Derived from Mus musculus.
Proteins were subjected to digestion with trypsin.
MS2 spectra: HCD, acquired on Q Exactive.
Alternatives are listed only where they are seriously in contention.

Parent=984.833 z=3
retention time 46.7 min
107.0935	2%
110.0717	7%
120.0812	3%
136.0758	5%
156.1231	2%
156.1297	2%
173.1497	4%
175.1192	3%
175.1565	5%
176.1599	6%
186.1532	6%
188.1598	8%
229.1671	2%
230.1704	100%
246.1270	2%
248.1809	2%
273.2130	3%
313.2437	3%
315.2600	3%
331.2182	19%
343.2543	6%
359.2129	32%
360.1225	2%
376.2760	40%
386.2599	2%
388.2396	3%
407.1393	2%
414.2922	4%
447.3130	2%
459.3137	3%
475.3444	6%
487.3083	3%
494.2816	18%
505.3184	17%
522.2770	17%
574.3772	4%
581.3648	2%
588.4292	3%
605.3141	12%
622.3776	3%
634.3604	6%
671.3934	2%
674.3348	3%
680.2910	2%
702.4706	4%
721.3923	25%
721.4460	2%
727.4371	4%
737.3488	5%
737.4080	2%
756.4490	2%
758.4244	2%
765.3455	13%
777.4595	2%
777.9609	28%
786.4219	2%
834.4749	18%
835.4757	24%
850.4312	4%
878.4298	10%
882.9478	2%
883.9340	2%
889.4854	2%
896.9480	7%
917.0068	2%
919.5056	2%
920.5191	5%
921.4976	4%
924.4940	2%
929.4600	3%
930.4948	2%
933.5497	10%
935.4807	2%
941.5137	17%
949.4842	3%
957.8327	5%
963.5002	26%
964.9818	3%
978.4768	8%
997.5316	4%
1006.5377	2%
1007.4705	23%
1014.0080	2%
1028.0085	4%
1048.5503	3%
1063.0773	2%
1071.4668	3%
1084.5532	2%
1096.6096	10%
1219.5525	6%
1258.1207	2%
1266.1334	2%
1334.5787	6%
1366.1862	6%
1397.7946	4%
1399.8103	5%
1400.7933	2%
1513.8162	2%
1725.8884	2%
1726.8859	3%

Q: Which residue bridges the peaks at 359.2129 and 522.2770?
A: The spacing of 163.0641 matches tyrosine (Y), whose residue mass is 163.0633.

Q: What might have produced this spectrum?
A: (+229.16)-EYM(+15.99)C(+57.02)IEPDDTK(+229.16)YVISEEK(+229.16) [99%]

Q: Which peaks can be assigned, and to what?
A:
- y1, 376.2760
- y2, 505.3184
- y3, 634.3604
- y4, 721.3923
- y5, 834.4749
- y6, 933.5497
- y7, 1096.6096
- y8^2, 727.4371
- y9^2, 777.9609
- y10^2, 835.4757
- y12^2, 941.5137
- b1, 359.2129
- b2, 522.2770
- b6, 1071.4668
- y2-18, 487.3083
- y13-17^2, 997.5316
- b3-64, 605.3141
- b4-64, 765.3455
- b5-64, 878.4298
- b6-64, 1007.4705
- b8-64, 1219.5525
- b9-64, 1334.5787
- a1, 331.2182
- a2, 494.2816
- parent-64^3, 963.5002
- TK(+229.16) internal, 459.3137
- TK(+229.16)Y internal, 622.3776
- TK(+229.16)YV internal, 721.4460
- DTK(+229.16)Y internal, 737.4080
- PDDTK(+229.16) internal, 786.4219
- PDDTK(+229.16)Y internal, 949.4842
- immonium Y, 136.0758
- cleaved tag, 230.1704

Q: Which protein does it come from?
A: Isoform 3 of Titin (Ttn, A2ASS6-3), residues 5320 to 5337 (not unique: other genes encoding it, 1).

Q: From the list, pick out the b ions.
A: b1, b2 and b6.

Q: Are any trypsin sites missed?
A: The count is 1, after K11.

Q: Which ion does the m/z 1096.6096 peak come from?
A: The peak at m/z 1096.6096 is assigned to y7, which represents the last 7 residues (YVISEEK), charge 1+.